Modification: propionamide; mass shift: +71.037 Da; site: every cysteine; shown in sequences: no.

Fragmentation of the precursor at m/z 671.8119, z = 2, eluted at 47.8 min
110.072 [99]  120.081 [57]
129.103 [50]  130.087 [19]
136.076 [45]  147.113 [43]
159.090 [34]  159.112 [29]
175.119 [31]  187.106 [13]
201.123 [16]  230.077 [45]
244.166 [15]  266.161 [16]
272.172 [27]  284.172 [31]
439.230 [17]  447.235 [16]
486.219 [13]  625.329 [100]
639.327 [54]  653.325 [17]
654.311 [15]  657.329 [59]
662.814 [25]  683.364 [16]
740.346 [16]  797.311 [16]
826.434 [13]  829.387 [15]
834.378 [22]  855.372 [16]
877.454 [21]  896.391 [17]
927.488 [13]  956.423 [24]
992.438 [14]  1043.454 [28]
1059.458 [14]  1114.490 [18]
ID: EN[Ammonia-loss]GFTQHVYHK (confidence 0.40) or ENGFTQ[Ammonia-loss]HVYHK (confidence 0.30)
The doubt is over which residue is modified.
Measured neutral mass: 1341.609 Da
Annotated peaks, taking the likeliest candidate:
| m/z | ion |
|---|---|
| 110.072 | Imm-H |
| 120.081 | Imm-F |
| 129.103 | y1-H2O+ |
| 130.087 | y1-NH3+ |
| 136.076 | Imm-Y |
| 147.113 | y1+ |
| 266.161 | y2-H2O+ |
| 284.172 | y2+ |
| 447.235 | y3+ |
| 662.814 | parent-H2O++ |
| 683.364 | y5+ |
| 896.391 | b8+ |
| 1059.458 | b9+ |

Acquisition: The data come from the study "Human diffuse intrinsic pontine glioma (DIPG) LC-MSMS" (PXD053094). Source organism: Homo sapiens. For digestion, trypsin was used. Instrument: Q Exactive HF (fragmentation by HCD).